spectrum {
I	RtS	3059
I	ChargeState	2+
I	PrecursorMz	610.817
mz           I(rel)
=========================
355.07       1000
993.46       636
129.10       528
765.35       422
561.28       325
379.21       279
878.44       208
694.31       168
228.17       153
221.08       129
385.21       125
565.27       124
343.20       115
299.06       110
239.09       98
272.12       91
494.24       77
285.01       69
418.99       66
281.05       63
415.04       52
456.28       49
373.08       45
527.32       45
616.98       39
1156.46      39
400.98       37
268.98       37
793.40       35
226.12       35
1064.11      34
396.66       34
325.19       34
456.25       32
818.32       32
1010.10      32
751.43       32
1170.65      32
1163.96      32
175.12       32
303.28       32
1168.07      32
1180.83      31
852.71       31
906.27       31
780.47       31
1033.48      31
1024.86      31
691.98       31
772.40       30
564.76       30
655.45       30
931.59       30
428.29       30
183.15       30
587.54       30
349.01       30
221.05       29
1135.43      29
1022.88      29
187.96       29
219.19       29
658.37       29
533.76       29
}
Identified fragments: 175.12: y1 +R, 379.21: y3 +FG, 494.24: y4 +D, 565.27: y5 +A, 694.31: y6 +E, 765.35: y7 +A, 878.44: y8 +I, 993.46: y9 +D, 561.28: y10^2 +K, 228.17: b2 +VK, 343.20: b3 +D, 456.28: b4 +I, 527.32: b5 +A, 325.19: b3-H2O, 428.29: a4, 272.12: internal-AEA, 385.21: internal-IAEA
Suggested sequence: VKDIAEADFGR
Estimated probability: 0.99
Mods: none
Molecular formula: C53H85N15O18
Calculated mass: 1219.6197 Da
Intensity explained: 47%
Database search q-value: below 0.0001
Source protein: Adenosylhomocysteinase (CHLRE_03g204250v5, A8IXE0)
Residues: 15-25
Organism: Chlamydomonas reinhardtii
Neutral mass: 1219.619 Da
Order not fixed by the main ion series: F9-G10

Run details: The biological material was derived from Chlamydomonas reinhardtii. Conditions of this sample: material: soluble secretome of mating gametes; extract: SDS-PAGE gel slice, tryptic digest. Proteins were subjected to digestion with trypsin. Analysis was carried out on Orbitrap Fusion.